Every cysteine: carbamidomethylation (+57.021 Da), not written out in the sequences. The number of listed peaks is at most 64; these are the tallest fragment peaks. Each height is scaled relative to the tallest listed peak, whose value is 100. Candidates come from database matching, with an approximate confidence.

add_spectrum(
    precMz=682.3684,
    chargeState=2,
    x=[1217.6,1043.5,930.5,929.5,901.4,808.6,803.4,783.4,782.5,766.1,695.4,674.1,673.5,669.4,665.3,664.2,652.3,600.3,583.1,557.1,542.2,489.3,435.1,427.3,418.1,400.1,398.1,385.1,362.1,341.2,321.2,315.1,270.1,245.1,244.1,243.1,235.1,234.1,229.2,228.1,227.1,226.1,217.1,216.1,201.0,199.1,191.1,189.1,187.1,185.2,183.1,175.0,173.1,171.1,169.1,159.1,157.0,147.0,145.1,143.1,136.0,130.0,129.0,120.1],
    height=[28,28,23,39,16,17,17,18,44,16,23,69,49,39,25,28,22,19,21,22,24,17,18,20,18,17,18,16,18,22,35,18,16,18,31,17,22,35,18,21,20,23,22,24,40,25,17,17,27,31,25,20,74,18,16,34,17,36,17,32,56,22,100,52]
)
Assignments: 147.0 (y1); 234.1 (y2); 321.2 (y3); 435.1 (y4); 695.4 (y6); 270.1 (b2); 669.4 (b6); 782.5 (b7); 929.5 (b8); 1043.5 (b9); 1217.6 (b11); 216.1 (y2-H2O); 652.3 (b6-NH3); 129.0 (a1 or y1-H2O); 673.5 (prec-H2O 2+); 120.1 (F immonium); 783.4 (b7 13C); 930.5 (b8 13C)
Suggested sequence: RLGVQDLFNSSK [secure]
Elemental formula: C59H98N18O19 | Share of listed intensity explained: 36% | Bonds covered: 7 of 11 | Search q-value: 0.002 | Source protein: Leukocyte elastase inhibitor (SERPINB1, P30740) | Taxon: Homo sapiens | Peptide ends: one end was not made by the enzyme

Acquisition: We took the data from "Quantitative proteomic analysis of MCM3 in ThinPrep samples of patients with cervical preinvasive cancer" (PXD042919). Sample species: Homo sapiens. Recorded for this sample: material: cervical cytology cells (ThinPrep liquid-based sample); method: Orbitrap Fusion Lumos, DDA. Proteins were cut into peptides with trypsin. Fragment tolerance: 0.5 m/z.